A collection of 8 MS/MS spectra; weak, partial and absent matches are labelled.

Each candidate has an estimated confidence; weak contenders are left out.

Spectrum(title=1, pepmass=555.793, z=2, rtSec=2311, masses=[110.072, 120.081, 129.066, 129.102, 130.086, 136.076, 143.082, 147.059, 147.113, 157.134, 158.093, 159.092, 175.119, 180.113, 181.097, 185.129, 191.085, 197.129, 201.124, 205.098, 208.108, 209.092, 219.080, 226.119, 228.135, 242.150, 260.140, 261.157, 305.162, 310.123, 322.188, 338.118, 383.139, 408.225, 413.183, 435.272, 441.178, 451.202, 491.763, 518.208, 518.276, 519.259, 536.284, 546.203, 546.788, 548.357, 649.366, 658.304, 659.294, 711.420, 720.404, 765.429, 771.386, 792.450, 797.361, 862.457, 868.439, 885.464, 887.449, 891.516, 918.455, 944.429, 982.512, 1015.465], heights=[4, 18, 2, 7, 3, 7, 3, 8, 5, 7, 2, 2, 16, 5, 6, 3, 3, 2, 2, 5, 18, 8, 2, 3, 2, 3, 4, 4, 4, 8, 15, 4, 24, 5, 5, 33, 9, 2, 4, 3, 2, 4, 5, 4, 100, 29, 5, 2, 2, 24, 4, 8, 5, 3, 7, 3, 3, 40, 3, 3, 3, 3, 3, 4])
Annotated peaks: y1 +R = 175.119; y2 +F = 322.188; y3 +L = 435.272; y4 +I = 548.357; y5 +Y = 711.420; y6 +C[+71.0371] = 885.464; y7 +P = 982.512; y7^2 = 491.763; b2 +QP = 226.119; y1-17 = 158.093; y2-17 = 305.162; y6-17 = 868.439; b2-18 = 208.108; b2-17 = 209.092; b3-17 = 383.139; b4-17 = 546.203; b5-18 = 658.304; b6-18 = 771.386; b7-18 = 918.455; p-18^2 = 546.788; internal C[+71.0371]Y-28 = 310.123; internal C[+71.0371]Y = 338.118; internal C[+71.0371]YI = 451.202; F immonium = 120.081; Y immonium = 136.076
Peptide call: QPC[+71.0371]YILFR 90%
Calculated mass: 1109.5692 Da | Protein match: Twinfilin-1 (TWF1, Q12792) | Position in protein: 65-72 | Observed mass: 1109.571 Da

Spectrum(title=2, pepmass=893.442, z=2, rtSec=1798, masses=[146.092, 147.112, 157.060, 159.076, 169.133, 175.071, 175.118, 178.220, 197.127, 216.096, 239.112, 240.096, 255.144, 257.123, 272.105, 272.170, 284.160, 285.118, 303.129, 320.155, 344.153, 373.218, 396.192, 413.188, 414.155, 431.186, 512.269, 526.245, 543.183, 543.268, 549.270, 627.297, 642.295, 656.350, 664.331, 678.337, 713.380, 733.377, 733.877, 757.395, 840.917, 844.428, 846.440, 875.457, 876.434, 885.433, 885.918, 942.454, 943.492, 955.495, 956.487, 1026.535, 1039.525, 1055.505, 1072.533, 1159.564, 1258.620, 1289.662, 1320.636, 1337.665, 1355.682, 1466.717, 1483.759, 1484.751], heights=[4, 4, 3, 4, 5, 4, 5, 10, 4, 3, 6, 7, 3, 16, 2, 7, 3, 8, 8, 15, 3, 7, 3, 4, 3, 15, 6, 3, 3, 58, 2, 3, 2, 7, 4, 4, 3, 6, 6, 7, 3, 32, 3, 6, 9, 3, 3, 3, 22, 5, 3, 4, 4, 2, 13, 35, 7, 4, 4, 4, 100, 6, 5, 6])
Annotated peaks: y1 +R = 175.118; y2 +P = 272.170; y4 +PC[+71.0371] = 543.268; y5 +I = 656.350; y6 +T = 757.395; y7 +S = 844.428; y8 +V = 943.492; y9 +E = 1072.533; y10 +S = 1159.564; y11 +V = 1258.620; y12 +P = 1355.682; y12^2 = 678.337; y13 +Q = 1483.759; b2 +SS = 175.071; b3 +Q = 303.129; b4 +Q = 431.186; b6 +PV = 627.297; b9 +SEV = 942.454; y2-17 = 255.144; y4-17 = 526.245; y9-17 = 1055.505; y12-18 = 1337.665; y13-17 = 1466.717; y13-18^2 = 733.377; y13-17^2 = 733.877; y15-18^2 = 840.917; b2-18 = 157.060; b3-18 = 285.118; b4-17 = 414.155; internal PV-28 = 169.133; internal PV = 197.127; internal SQ = 216.096; internal QQ = 257.123; internal PC[+71.0371] = 272.105; internal PVS = 284.160; internal SQQ = 344.153; internal PVSEV = 512.269; y13+i = 1484.751
Peptide call: SSQQPVSEVSTIPC[+71.0371]PR 75%
Observed mass: 1784.869 Da

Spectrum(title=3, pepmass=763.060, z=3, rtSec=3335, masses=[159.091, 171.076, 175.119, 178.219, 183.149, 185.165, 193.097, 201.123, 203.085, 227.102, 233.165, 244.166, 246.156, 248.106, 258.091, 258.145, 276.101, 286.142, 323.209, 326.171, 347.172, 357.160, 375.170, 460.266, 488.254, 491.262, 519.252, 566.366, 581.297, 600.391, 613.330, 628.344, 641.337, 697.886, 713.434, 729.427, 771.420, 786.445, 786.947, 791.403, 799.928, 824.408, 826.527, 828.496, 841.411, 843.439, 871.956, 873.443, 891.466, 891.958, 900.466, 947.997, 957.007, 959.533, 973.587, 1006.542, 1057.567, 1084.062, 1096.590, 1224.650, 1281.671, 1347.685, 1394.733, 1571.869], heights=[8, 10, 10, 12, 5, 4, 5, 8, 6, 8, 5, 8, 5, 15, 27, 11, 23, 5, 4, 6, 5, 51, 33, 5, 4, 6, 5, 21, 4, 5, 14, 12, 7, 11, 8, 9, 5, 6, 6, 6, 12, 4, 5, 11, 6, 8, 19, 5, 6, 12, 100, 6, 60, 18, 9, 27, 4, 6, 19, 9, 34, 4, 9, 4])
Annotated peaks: y1 +R = 175.119; y2 +A = 246.156; y6 = 729.427; y7 +V = 828.496; y8 +M = 959.533; y9 +H = 1096.590; y10 +Q = 1224.650; y11 +G = 1281.671; y11^2 = 641.337; y12^2 +L = 697.886; y13^2 +F = 771.420; y14^2 +G = 799.928; y15^2 +S = 843.439; y16^2 +G = 871.956; y17^2 +G = 900.466; y18^2 +I = 957.007; y19^2 +V = 1006.542; b2 +C[+71.0371]T = 276.101; b3 +V = 375.170; b4 +I = 488.254; y17-18^2 = 891.466; y17-17^2 = 891.958; y18-18^2 = 947.997; b2-18 = 258.091; b3-18 = 357.160; a2 = 248.106; a3 = 347.172; internal TV = 201.123
Peptide call: C[+71.0371]TVIGGSGFLGQHMVEQLLAR 75%
Observed mass: 2286.158 Da

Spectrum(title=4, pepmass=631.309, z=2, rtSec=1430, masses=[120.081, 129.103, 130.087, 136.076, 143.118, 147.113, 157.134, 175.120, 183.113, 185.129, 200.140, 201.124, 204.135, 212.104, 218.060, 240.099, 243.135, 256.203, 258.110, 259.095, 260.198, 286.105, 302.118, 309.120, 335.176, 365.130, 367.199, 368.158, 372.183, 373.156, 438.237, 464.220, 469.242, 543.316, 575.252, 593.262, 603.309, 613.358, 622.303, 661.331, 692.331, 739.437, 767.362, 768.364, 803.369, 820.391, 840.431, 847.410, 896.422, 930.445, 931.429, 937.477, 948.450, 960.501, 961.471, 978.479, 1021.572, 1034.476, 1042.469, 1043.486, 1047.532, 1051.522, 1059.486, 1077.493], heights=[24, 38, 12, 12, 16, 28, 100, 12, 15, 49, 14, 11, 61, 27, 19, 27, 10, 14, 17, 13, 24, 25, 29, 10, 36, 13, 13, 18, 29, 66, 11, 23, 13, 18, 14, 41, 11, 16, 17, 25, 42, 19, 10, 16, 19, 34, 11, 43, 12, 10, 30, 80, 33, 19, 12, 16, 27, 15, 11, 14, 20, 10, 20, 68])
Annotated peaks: y1 +K = 147.113; y2 +M[+57.0215] = 335.176; y3 +E = 464.220; y4 +E = 593.262; y5 +V = 692.331; y6 +Q = 820.391; y7 +Q = 948.450; y8 +E = 1077.493; b2 +AL = 185.129; y1-18 = 129.103; y1-17 = 130.087; y4-18 = 575.252; y6-17 = 803.369; y7-18 = 930.445; y7-17 = 931.429; y8-18 = 1059.486; a2 = 157.134; p-18^2 = 622.303
Peptide call: ALEQQVEEM[+57.0215]K 70%
Observed mass: 1260.603 Da

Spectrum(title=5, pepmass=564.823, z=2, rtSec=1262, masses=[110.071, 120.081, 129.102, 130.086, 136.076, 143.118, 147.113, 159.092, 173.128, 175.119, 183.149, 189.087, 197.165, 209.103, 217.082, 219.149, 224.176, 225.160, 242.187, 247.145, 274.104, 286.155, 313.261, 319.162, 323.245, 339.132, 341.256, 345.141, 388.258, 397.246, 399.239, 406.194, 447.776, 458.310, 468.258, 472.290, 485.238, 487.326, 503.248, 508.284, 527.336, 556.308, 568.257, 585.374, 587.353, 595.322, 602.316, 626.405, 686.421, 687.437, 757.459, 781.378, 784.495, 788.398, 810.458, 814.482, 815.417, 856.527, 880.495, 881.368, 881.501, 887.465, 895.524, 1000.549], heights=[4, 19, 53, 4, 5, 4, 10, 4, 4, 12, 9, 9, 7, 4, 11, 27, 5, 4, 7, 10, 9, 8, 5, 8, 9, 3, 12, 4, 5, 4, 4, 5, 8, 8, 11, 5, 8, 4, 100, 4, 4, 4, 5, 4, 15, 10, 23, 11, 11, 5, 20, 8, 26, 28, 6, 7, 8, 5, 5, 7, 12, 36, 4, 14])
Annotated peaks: y1 +K = 147.113; y2 +D[+57.0215] = 319.162; y3 +S = 406.194; y4 +P = 503.248; y5 +V = 602.316; y6 +W = 788.398; y7 +V = 887.465; y8 +L = 1000.549; b2 +KL = 242.187; b3 +V = 341.256; b4 +W = 527.336; b5 +V = 626.405; y1-18 = 129.102; y1-17 = 130.086; y4-18 = 485.238; b2-18 = 224.176; b2-17 = 225.160; b3-18 = 323.245; a3 = 313.261; p-17^2 = 556.308; internal VW = 286.155; internal LVW = 399.239; W immonium = 159.092
Peptide call: KLVWVPSD[+57.0215]K 90%
Calculated mass: 1127.6339 Da | Protein match: Myosin-9 (MYH9, P35579) | Position in protein: 30-38 | Observed mass: 1127.631 Da

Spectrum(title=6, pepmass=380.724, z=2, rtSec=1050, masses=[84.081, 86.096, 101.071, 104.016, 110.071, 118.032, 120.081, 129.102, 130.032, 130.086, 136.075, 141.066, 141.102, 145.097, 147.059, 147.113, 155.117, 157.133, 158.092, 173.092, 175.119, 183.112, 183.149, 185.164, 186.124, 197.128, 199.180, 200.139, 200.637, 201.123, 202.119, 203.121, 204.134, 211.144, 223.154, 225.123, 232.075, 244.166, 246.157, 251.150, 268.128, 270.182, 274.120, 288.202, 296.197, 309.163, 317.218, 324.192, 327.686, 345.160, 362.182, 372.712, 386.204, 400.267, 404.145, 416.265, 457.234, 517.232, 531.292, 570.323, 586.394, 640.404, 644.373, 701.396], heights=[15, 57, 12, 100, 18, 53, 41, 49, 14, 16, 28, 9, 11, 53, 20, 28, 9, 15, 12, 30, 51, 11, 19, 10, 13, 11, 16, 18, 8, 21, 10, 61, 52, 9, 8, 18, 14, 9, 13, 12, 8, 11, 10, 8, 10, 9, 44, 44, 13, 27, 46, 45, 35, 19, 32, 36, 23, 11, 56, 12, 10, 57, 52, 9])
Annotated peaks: y1 +K = 147.113; y2 +G = 204.134; y3 +I = 317.218; y6 +GLV = 586.394; b2 +C[+71.0371]G = 232.075; b3 +L = 345.160; y1-18 = 129.102; y1-17 = 130.086; y2-18 = 186.124; a1 = 147.059; K-17 immonium = 84.081; L/I immonium = 86.096
Peptide call: C[+71.0371]GLVIGK 75%
Observed mass: 759.433 Da

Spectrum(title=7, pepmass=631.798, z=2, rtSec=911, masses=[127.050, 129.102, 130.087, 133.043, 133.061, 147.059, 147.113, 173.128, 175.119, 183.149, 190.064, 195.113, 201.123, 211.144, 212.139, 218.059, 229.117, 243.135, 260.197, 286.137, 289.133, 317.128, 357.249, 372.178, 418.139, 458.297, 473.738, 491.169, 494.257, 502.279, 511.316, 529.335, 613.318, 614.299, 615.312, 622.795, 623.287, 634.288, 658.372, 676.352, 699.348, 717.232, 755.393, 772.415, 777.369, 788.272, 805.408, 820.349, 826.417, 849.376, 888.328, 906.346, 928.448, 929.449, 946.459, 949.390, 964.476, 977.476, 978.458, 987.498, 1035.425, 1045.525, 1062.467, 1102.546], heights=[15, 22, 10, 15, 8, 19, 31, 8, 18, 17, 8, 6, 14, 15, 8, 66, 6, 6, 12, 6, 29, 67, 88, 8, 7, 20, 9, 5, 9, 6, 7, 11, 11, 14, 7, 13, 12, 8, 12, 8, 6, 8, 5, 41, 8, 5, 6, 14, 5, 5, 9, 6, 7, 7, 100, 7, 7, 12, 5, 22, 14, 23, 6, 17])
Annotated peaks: y1 +K = 147.113; y2 +I = 260.197; y3 +P = 357.249; y4 +T = 458.297; y5 +A = 529.335; y6 +E = 658.372; y7 +N = 772.415; y8 +C[+71.0371] = 946.459; y8^2 = 473.738; y9 +V = 1045.525; y10 +G = 1102.546; b2 +C[+57.0215]G = 218.059; b3 +V = 317.128; b4 +C[+71.0371] = 491.169; b8 = 906.346; y1-18 = 129.102; y1-17 = 130.087; y7-17 = 755.393; y8-18 = 928.448; y8-17 = 929.449; b6-17 = 717.232; b7-17 = 788.272; b8-18 = 888.328; a1 = 133.043; a2 = 190.064; a3 = 289.133; p-18^2 = 622.795; p-17^2 = 623.287; internal PI-28 = 183.149; internal PI = 211.144; internal C[+71.0371]NE = 418.139
Peptide call: C[+57.0215]GVC[+71.0371]NEATPIK 90%
Calculated mass: 1261.5795 Da | Protein match: Type 1 phosphatidylinositol 4,5-bisphosphate 4-phosphatase (PIP4P1, Q86T03) | Position in protein: 104-114 | Observed mass: 1261.581 Da

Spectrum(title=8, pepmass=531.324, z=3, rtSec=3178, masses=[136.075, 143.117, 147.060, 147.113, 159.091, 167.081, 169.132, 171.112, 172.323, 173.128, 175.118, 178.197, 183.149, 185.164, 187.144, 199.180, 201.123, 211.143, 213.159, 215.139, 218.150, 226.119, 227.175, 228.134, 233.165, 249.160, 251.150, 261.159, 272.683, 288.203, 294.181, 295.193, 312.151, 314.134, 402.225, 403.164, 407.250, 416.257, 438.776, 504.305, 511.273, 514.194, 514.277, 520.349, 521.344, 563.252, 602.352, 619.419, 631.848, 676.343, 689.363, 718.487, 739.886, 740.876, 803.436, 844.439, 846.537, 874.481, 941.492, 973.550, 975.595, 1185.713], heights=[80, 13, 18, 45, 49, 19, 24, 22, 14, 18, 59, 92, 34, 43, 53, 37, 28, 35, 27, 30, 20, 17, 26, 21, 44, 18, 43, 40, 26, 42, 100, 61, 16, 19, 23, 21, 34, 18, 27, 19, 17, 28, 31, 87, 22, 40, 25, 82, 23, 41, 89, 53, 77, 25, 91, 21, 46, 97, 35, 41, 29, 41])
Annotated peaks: y1 +K = 147.113; y2 +F = 294.181; y4 +II = 520.349; y5 +V = 619.419; y6 +V = 718.487; y8 +GA = 846.537; y9 +E = 975.595; b2 +VL = 213.159; b7 = 803.436; b7^2 = 402.225; b8 +A = 874.481; b9 +V = 973.550; b11 +VI = 1185.713; a2 = 185.164; internal GAV = 228.134
Peptide call: VLH[+57.0215]PLEGAVVIIFK 50% / [+57.0215]-VLHPLEGAVVIIFK 20% / VLHPLE[+57.0215]GAVVIIFK 5%
Observed mass: 1590.950 Da

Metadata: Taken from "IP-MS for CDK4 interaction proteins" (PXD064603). The sample was obtained from Homo sapiens. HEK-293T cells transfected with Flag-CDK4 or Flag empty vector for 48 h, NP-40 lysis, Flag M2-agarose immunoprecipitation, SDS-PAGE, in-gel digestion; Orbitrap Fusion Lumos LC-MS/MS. Conditions of this sample: strain: HEK-293T; material: cells; genotype: Flag empty vector; treatment: anti-Flag immunoprecipitation; time: 48 h after transfection; extract: Flag M2-agarose pull-down, SDS-PAGE. Proteins were cut into peptides with trypsin. Fragment spectra were generated by HCD and measured on Orbitrap Fusion Lumos.